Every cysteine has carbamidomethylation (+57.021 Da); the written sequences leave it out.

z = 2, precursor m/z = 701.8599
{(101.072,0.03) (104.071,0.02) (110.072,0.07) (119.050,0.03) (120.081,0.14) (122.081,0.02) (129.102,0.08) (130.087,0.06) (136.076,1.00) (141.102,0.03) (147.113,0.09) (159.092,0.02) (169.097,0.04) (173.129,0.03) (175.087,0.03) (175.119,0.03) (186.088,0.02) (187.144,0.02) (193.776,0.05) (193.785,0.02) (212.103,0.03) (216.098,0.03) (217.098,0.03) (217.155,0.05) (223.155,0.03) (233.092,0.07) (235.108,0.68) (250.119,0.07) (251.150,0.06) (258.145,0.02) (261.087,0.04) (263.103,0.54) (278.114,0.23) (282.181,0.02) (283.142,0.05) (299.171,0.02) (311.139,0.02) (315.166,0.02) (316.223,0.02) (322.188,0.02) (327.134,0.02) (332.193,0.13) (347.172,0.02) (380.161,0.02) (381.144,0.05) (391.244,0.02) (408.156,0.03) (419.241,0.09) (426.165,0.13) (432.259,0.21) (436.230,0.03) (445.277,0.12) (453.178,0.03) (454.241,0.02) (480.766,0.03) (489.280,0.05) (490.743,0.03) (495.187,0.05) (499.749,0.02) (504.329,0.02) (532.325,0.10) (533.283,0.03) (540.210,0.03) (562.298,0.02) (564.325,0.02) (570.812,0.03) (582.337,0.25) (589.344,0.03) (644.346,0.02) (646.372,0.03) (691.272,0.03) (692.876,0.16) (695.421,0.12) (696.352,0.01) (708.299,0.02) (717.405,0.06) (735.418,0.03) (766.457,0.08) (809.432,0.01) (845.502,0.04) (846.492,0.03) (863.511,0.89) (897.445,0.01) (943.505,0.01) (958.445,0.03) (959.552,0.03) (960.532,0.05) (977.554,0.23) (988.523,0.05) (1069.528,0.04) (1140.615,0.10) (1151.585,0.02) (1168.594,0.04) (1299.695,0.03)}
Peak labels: 101.072 [Q immonium] | 110.072 [H immonium] | 120.081 [F immonium] | 129.102 [y_1-H2O+] | 130.087 [y_1-NH3+] | 136.076 [Y immonium] | 141.102 [int. PA-CO] | 147.113 [y_1+] | 169.097 [int. PA] | 186.088 [int. GQ] | 212.103 [int. NP] | 223.155 [int. IH-CO] | 235.108 [a_2+] | 250.119 [int. YN-CO] | 251.150 [int. IH] | 258.145 [y_2-NH3+] | 263.103 [b_2+] | 278.114 [int. YN] | 282.181 [int. PAI] | 283.142 [int. NPA] | 299.171 [int. IGQ] | 311.139 [int. FY] | 315.166 [y_3-NH3+] | 322.188 [int. AIH] | 332.193 [y_3+] | 408.156 [b_3-H2O+] | 419.241 [int. PAIH] | 426.165 [b_3+] | 432.259 [y_8++] | 436.230 [int. HIGQ] | 445.277 [y_4+] | 480.766 [y_9-NH3++] | 489.280 [y_9++] | 532.325 [int. PAIHI] | 540.210 [b_4+] | 562.298 [y_10-NH3++] | 570.812 [y_10++] | 582.337 [y_5+] | 589.344 [int. PAIHIG] | 644.346 [y_11++] | 691.272 [b_6-NH3+] | 695.421 [y_6+] | 708.299 [b_6+] | 766.457 [y_7+] | 863.511 [y_8+] | 958.445 [b_8+] | 960.532 [y_9-NH3+] | 977.554 [y_9+] | 1140.615 [y_10+]
Assignment: DFYNPAIHIGQK
Confidence: almost certain, 99%
Alternatives: nothing close
Precursor mass error: +0.8 ppm | Matched intensity: 81% | Protein: Claudin-17 (CLDN17, P56750) | Protein positions: 147-158 | Organism: Homo sapiens | Order not shown by the fragments: G10-Q11

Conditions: Species sampled: Homo sapiens. Sample details: material: saliva; clinical group: healthy; fraction: 1. Peptides were produced with trypsin as the protease. Method used for fragmentation: HCD.